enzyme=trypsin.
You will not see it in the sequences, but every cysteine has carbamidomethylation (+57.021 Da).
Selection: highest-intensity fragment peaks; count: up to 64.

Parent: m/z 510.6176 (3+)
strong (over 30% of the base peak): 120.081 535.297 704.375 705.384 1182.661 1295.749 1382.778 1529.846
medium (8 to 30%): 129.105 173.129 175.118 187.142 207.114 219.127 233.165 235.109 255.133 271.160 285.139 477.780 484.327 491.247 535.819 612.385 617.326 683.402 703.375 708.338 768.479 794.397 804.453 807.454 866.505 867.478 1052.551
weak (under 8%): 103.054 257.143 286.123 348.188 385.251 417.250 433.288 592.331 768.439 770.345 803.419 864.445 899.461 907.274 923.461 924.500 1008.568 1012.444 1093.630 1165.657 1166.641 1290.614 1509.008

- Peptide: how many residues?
  Peptide length = 13 residues.

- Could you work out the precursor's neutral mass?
  With 1.00728 as the proton mass, (m/z − 1.00728) × 3 = 1528.831 Da.

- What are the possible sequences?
  FSILDADRQPVLR - confident, 99%

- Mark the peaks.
  y11+	1295.749
y12+	1382.778
y10+	1182.661
y9++	535.297
immonium F	120.081
parent+	1529.846
y8++	477.780
b2+	235.109
y4+	484.327
y9-NH3+	1052.551
a2+	207.114
y6+	768.479
y5+	612.385
y1+	175.118